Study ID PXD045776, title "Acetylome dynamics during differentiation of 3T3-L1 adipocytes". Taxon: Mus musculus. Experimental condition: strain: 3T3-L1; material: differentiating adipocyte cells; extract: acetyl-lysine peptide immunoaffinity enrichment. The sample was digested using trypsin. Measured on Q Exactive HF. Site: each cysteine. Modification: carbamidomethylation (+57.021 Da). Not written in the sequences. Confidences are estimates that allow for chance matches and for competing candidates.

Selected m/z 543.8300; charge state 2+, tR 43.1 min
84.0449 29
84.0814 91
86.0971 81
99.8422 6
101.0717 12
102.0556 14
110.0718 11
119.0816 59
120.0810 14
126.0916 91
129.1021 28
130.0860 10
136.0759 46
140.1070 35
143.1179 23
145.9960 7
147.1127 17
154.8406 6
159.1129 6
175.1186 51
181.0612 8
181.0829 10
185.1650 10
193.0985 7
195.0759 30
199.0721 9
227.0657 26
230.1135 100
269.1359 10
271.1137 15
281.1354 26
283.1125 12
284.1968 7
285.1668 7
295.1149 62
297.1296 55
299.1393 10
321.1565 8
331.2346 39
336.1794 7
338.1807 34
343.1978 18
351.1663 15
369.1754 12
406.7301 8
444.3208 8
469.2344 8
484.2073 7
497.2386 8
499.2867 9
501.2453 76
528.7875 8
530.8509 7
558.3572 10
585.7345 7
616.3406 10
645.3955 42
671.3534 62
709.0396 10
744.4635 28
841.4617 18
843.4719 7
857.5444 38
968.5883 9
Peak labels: 147.1127 [y1], 331.2346 [y2], 444.3208 [y3], 558.3572 [y4], 645.3955 [y5], 744.4635 [y6], 857.5444 [y7], 230.1135 [b2], 343.1978 [b3], 129.1021 [y1-H2O], 130.0860 [y1-NH3], 968.5883 [y8-NH3], 499.2867 [int SNLK[Propionyl]], 84.0449 [Imm-Q-NH3], 84.0814 [Imm-K-NH3], 86.0971 [Imm-L/I], 101.0717 [Imm-Q]
Peptide candidates:
1. TQLVSNLK[Propionyl]K	0.90
PTMs: propionylation on K8 | Molecular formula: C48H87N13O15 | Theoretical neutral mass: 1085.6445 Da | Precursor mass error: +0.9 ppm | Explained intensity: 37% | Bonds covered: 7 of 8 | Protein: Aspartate aminotransferase, mitochondrial (Got2, P05202) | Protein positions: 356-364 | Organism: Mus musculus | Precursor neutral mass: 1085.645 Da